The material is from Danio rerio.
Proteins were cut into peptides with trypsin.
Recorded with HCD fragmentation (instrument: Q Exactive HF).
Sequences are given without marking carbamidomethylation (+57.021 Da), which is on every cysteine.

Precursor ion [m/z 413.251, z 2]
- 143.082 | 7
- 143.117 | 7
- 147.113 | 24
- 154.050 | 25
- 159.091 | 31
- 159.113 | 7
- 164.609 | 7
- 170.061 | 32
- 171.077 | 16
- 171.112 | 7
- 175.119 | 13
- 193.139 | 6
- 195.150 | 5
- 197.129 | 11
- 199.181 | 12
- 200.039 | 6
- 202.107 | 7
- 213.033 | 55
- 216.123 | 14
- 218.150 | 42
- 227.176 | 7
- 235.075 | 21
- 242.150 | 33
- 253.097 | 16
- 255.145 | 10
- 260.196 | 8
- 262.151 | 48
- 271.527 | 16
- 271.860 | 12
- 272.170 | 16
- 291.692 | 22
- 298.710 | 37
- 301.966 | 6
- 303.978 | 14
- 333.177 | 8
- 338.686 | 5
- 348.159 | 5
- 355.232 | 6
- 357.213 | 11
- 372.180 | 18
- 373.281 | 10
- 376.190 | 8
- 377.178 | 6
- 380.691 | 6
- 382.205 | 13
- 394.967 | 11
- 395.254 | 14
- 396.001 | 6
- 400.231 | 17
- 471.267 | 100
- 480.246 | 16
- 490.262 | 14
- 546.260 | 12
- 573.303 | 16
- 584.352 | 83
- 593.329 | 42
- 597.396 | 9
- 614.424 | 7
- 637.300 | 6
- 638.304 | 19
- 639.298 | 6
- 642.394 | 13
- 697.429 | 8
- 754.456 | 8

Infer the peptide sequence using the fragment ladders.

The precursor at m/z 413.251, charge 2+, has a neutral mass of 824.487 Da.

y ions: C-terminus first, starting mass water plus a proton (19.018):
y1 175.119: +156.101 = R
y2 272.170: +97.051 = P
y3 400.231: +128.061 = Q
y4 471.267: +71.036 = A
y5 584.352: +113.085 = L/I
y6 697.429: +113.077 = L/I
y7 754.456: +57.027 = G
From: last y ion; to: whole peptide (MH+); difference: 71.04 = A

Series: b; read from: N-terminus; start: a proton (1.007):
b 242.150: +241.143 = maybe L/I + Q; order not shown
b 355.232: +113.082 = L/I

The assignment is AGLLAQPR, and calculation gives its mass as 824.487 Da. The ladders do not distinguish L from I.

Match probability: 0.99
Annotated peaks: 175.119 is y1; 272.170 is y2; 400.231 is y3; 471.267 is y4; 584.352 is y5; 697.429 is y6; 754.456 is y7; 242.150 is b3; 355.232 is b4; 255.145 is y2-NH3